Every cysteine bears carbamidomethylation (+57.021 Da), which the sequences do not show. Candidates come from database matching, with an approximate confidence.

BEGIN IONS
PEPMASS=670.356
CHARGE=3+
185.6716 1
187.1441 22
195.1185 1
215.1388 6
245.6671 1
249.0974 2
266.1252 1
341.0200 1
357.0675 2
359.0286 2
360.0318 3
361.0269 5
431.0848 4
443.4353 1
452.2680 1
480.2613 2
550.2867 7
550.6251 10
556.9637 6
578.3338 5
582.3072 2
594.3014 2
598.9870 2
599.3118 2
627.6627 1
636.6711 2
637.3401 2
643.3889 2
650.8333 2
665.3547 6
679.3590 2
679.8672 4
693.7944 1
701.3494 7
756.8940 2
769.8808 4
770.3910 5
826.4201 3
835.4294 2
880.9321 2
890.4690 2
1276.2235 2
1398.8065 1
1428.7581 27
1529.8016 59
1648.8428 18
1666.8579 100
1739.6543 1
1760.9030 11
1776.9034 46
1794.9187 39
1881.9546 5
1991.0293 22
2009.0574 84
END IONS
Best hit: TLQHTASDRENLVGRPSK
Confidence: good, 90%
Modified residues: none | Explained intensity: 75% | Bonds covered: 8 of 17 | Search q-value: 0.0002 | Protein: Geminin (LOC113498846, A0A7E5W2R0) | Taxon: Trichoplusia ni | Residues whose order the peaks leave open: S7-D8, R9-L12, V13-K18
Explained peaks:
a2	187.1441
b2	215.1388
internal QH	266.1252
b4	480.2613
y10^2	578.3338
y17^3	636.6711
y6	643.3889
y12^2	679.3590
y14-NH3^2	756.8940
y13	1428.7581
y14	1529.8016
y15-H2O	1648.8428
y15	1666.8579
y16-H2O	1776.9034
y16	1794.9187
p	2009.0574

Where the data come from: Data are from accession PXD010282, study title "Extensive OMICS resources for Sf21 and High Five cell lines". The study covers Spodoptera frugiperda and Trichoplusia ni. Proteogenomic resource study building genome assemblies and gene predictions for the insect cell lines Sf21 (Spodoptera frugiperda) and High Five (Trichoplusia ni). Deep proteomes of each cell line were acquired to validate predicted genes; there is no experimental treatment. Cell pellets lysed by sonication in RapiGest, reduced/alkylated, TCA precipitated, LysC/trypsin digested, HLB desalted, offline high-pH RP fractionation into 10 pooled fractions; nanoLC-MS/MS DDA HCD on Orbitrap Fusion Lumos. The sample: strain: High Five; material: cells; extract: tryptic peptides, high pH reversed-phase prefractionated; method: MaxQuant Andromeda peak list, HCD FTMS. Enzymatic digestion was performed using trypsin. Where isotope peaks gave a fragment's charge, it was converted to its singly charged m/z.